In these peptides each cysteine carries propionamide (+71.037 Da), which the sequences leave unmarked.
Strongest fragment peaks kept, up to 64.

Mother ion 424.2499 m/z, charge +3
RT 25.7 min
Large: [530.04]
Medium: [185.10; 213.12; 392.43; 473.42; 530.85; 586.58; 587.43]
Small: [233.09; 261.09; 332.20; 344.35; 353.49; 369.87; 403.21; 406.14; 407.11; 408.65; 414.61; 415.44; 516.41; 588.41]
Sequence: VLIEESRPLSK - secure
Mass error: -1.1 ppm | Intensity explained: 76% | Backbone bonds with an ion: 4 of 10 | Measured neutral mass: 1269.728 Da
What each peak is:
185.10	a2
213.12	b2
344.35	y6++
473.42	y8++
530.04	y9++
586.58	y10++

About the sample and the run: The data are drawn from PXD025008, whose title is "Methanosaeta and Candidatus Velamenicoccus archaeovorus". Enzyme: trypsin. Fragmentation: CID; instrument: LTQ Orbitrap Velos. Fragments were measured at unit resolution, so match them within 0.5 m/z.